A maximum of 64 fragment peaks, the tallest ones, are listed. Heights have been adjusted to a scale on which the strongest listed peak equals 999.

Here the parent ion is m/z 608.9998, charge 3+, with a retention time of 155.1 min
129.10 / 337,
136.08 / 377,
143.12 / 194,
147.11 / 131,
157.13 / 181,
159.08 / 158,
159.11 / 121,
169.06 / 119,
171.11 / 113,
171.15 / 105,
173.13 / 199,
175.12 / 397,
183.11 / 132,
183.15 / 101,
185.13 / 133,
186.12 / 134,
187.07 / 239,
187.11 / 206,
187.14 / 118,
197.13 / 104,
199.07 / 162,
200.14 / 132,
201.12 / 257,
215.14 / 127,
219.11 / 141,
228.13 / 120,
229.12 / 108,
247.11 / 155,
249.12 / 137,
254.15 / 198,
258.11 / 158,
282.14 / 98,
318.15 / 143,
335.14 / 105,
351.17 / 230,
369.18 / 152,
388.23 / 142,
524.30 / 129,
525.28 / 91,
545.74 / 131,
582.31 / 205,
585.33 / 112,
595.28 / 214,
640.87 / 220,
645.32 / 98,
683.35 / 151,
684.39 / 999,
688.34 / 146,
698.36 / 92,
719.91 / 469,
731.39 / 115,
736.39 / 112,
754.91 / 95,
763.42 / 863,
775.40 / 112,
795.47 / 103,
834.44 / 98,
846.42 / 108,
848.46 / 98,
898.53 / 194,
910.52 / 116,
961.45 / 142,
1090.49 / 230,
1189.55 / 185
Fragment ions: 159.08 a2; 169.06 b2-H2O; 175.12 y1; 187.07 b2; 282.14 b3-H2O; 369.18 b4-H2O; 585.33 y5; 640.87 y11^2; 684.39 y12^2; 719.91 y13^2; 754.91 y14-NH3^2; 763.42 y14^2; 795.47 y7
Assignment: EGLSASSLERPLPALER
Confidence: 99%
Lower-ranked matches: none
Modifications: none
Elemental formula: C78H133N23O27
Calculated mass: 1823.9741 Da
Mass error: +1.9 ppm
Intensity explained: 34%
Residues the ladder does not order: E1-G2, S7-R10, P11-L12, P13-E16

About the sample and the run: The sample: organism: Synechococcus; treatment: cyanophage infection. Peptides were generated by digestion with trypsin. Spectra were recorded on Q Exactive using HCD fragmentation.